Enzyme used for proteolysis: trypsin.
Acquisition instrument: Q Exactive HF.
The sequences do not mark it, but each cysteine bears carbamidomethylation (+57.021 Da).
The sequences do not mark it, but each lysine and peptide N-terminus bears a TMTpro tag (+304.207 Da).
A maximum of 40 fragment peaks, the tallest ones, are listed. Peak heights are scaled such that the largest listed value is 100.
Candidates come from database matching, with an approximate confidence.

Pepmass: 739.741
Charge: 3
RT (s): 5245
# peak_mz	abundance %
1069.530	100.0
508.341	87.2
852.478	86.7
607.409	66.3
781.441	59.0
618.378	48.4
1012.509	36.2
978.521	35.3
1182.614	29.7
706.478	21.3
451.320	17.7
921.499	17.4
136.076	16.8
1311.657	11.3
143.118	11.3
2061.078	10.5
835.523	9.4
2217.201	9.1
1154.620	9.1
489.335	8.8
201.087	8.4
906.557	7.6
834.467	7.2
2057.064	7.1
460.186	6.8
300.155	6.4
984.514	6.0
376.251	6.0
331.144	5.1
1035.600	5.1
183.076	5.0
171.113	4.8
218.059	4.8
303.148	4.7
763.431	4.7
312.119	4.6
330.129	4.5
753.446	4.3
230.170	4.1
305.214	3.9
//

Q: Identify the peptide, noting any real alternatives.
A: ALEYACGIEAEVVGK
Estimated confidence: 0.99
Lower-ranked matches: n/a

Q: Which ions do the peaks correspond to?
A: 1069.53 b7; 508.34 y2; 852.48 b5; 607.41 y3; 781.44 b4; 618.38 b3; 1012.51 b6; 1182.61 b8; 706.48 y4; 451.32 y1; 136.08 imm. Y; 1311.66 b9; 143.12 int GI-CO; 835.52 y5; 2217.20 p; 1154.62 a8; 489.34 b2; 201.09 int EA; 906.56 y6; 834.47 b5-H2O; 460.19 int CGIE; 300.16 int GIE; 984.51 a6; 376.25 b1; 331.14 int CGI; 1035.60 y7; 183.08 int EA-H2O; 171.11 int GI; 218.06 int CG; 763.43 b4-H2O; 312.12 int EAE-H2O; 330.13 int EAE; 753.45 a4; 305.21 whole tag

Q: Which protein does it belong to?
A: Phospholysine phosphohistidine inorganic pyrophosphate phosphatase (Lhpp, Q5I0D5), residues 175 to 189 (other genes whose proteins hold it: 1).

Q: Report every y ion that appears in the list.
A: y1, y2, y3, y4, y5, y6 and y7.

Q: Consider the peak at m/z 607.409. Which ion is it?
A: It is y3 at m/z 607.409: the last 3 residues (VGK), charge 1+.

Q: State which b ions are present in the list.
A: b1, b2, b3, b4, b5, b6, b7, b8 and b9.